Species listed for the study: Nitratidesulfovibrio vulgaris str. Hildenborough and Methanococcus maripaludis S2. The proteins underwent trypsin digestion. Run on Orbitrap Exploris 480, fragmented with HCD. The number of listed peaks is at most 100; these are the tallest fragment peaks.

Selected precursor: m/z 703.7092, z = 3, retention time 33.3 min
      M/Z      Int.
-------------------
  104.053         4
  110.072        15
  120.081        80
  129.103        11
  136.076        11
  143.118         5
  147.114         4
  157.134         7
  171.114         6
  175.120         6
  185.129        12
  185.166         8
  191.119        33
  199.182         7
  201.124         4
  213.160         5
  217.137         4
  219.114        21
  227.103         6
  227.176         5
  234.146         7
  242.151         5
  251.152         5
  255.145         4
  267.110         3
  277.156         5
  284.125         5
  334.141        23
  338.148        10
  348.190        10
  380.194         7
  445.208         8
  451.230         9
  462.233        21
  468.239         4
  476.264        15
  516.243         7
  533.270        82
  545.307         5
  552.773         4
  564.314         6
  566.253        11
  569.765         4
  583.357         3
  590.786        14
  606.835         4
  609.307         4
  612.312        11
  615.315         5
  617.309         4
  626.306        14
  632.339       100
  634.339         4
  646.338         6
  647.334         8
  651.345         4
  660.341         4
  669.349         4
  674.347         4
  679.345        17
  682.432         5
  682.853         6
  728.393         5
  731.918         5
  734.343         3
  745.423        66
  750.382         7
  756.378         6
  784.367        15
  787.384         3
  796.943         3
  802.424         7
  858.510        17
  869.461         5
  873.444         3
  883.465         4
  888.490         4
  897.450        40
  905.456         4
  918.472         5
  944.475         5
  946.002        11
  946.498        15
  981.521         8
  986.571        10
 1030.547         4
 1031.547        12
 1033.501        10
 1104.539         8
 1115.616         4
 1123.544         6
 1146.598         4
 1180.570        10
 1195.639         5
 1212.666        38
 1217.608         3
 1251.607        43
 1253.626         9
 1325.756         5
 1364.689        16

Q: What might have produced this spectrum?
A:
#1 FADLAEHLPEGALLVANNSK (0.99)

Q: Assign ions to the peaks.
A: 110.072: H immonium; 120.081: F immonium; 129.103: y1-H2O; 143.118: int. VA-CO; 147.114: y1; 157.134: int. LA-CO; 171.114: int. VA; 185.129: int. LA; 185.166: int. LV-CO; 191.119: a2; 199.182: int. LL-CO; 213.160: int. LV; 219.114: b2; 227.103: int. PE; 227.176: int. LL; 234.146: y2; 242.151: int. GAL; 251.152: int. HL; 267.110: int. EH; 284.125: int. PEG; 334.141: b3; 338.148: int. AEH; 348.190: y3; 380.194: int. EHL; 445.208: y4-NH3; 451.230: int. LAEH; 462.233: y4; 516.243: y5-NH3; 533.270: y5; 590.786: b11(2+); 606.835: y12(2+); 615.315: y6-NH3; 626.306: b12(2+); 632.339: y6; 682.853: b13(2+); 728.393: y7-NH3; 745.423: y7; 784.367: b7; 858.510: y8; 869.461: a8; 888.490: y17(2+); 897.450: b8; 946.002: y18(2+); 946.498: y18(2+)+i; 981.521: y19(2+); 986.571: y10; 1115.616: y11; 1123.544: b10; 1180.570: b11; 1195.639: y12-NH3; 1212.666: y12; 1251.607: b12; 1325.756: y13; 1364.689: b13